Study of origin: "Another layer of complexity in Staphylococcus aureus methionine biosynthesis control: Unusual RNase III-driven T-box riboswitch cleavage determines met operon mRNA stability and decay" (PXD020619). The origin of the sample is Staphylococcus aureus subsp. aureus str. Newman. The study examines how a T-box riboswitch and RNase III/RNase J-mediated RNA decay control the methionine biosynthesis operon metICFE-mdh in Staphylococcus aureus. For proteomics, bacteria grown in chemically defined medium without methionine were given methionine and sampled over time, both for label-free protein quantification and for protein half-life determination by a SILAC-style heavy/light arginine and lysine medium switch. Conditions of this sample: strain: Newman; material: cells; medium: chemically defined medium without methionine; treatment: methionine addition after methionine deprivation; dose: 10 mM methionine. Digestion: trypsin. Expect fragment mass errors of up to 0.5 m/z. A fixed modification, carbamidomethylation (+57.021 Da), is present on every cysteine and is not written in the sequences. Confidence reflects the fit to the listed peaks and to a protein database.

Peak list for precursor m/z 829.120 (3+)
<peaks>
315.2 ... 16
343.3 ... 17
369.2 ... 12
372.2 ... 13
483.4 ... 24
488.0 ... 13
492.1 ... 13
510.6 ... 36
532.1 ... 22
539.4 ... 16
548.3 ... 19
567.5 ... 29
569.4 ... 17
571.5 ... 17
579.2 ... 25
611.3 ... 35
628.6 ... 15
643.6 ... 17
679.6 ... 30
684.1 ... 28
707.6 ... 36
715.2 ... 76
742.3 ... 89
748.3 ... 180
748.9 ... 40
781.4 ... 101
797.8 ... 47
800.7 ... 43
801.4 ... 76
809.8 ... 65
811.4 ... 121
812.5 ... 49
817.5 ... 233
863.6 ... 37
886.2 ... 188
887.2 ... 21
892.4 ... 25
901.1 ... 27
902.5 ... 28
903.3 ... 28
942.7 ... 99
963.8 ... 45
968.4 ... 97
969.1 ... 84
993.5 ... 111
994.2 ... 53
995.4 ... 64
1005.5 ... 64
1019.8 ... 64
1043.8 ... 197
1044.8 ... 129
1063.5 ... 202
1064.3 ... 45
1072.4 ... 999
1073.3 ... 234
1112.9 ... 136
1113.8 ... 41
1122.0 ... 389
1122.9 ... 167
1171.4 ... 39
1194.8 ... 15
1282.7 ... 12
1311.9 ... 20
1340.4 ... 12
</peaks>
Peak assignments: 1072.4 -> y20(2+) | 1122.0 -> y21(2+) | 1063.5 -> y20-H2O(2+) or y20-NH3(2+) | 1043.8 -> y19(2+) | 886.2 -> y16(2+) | 748.3 -> y21(3+) | 1112.9 -> y21-H2O(2+) | 993.5 -> y18(2+) | 942.7 -> y17(2+) | 742.3 -> y21-H2O(3+) | 1171.4 -> y22(2+)
Sequence: GSVVGTTLVAETVK[+8.0142]DLEGK[+8.0142]DLSDK[+8.0142]
Confidence: fairly confident, 90%
Other candidates: none in contention
Chemical formula: C87[13C]18H181N21[15N]6O40
Intensity explained: 50%
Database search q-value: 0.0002
From protein: Pyruvate kinase (pyk, Q99TG5)
Organism: Staphylococcus aureus
Observed mass: 2484.338 Da
Residues the ladder does not order: G1-S2, V9-K24